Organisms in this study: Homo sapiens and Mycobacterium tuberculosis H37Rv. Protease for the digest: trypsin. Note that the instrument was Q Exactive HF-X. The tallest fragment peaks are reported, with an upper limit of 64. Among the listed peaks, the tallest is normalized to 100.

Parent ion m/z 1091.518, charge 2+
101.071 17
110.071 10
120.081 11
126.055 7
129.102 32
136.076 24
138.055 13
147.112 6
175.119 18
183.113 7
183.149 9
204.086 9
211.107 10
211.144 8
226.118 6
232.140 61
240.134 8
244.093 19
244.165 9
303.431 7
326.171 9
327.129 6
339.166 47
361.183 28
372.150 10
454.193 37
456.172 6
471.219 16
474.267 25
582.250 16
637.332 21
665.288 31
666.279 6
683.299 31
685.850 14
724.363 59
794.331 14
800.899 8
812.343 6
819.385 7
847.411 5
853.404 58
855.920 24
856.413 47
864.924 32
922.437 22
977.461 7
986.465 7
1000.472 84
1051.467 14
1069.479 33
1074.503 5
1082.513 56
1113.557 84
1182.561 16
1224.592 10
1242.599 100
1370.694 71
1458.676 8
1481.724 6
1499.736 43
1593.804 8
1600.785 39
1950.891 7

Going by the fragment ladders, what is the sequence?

The neutral mass calculated from the precursor m/z 1091.518 and charge 2+ is 2181.021 Da.

y ions read from the C-terminal end; the starting point is water plus a proton (19.018):
y1 175.119: +156.101 = R
y2 232.140: +57.021 = G
y3 361.183: +129.043 = E
y4 474.267: +113.084 = L/I
y5 637.332: +163.065 = Y
y6 724.363: +87.031 = S
y7 853.404: +129.041 = E
y8 1000.472: +147.068 = F
y9 1113.557: +113.085 = L/I
y10 1242.599: +129.042 = E
y11 1370.694: +128.095 = K
y12 1499.736: +129.042 = E
y13 1600.785: +101.049 = T
What remains between the final y ion and the whole peptide (MH+)? 581.24 = an unresolved gap

b fragments, read from the N-terminus, starting with one proton (1.007):
b 211.107: +210.100 = an unresolved gap
b 339.166: +128.059 = Q
b 454.193: +115.027 = D
b 582.250: +128.057 = Q
b 683.299: +101.049 = T
b 812.343: +129.044 = E
b 1069.479: +257.136 = maybe A + W, or E + K, or R + T; order not shown
b 1182.561: +113.082 = L/I
b 1458.676: +276.115 = maybe E + F; order not shown
b 1950.891: +492.215 = an unresolved gap
Subtracting water and the last b ion from MH+: 213.13 = maybe G + R, or N + V; order not shown

Combined: <gap 210.100>QDQTEKELFESYLEGR. These steps give only the mass of each gap. Read L as L or I.

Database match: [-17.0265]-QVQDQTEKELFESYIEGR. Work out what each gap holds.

[-17.0265]-QV accounts for the 210.100 gap (calc. 210.100).
Total: 2181.023 Da calculated, 2181.021 Da from the precursor.

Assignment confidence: confident
Assigned peaks: 101.071 Q immonium | 120.081 F immonium | 136.076 Y immonium | 175.119 y1 | 183.113 a2 | 211.107 b2 | 232.140 y2 | 244.093 internal-QD | 339.166 b3 | 361.183 y3 | 372.150 internal-QDQ | 454.193 b4 | 471.219 internal-VQDQ | 474.267 y4 | 582.250 b5 | 637.332 y5 | 665.288 b6-H2O | 666.279 b6-NH3 | 683.299 b6 | 685.850 y11(2+) | 724.363 y6 | 794.331 b7-H2O | 800.899 y13(2+) | 812.343 b7 | 853.404 y7 | 855.920 y14-H2O(2+) | 856.413 y14-NH3(2+) | 864.924 y14(2+) | 922.437 y15(2+) | 977.461 y16-H2O(2+) | 986.465 y16(2+) | 1000.472 y8 | 1051.467 b9-H2O | 1069.479 b9 | 1082.513 precursor-H2O(2+) | 1113.557 y9 | 1182.561 b10 | 1224.592 y10-H2O | 1242.599 y10 | 1370.694 y11 | 1458.676 b12 | 1481.724 y12-H2O | 1499.736 y12 | 1600.785 y13 | 1950.891 b16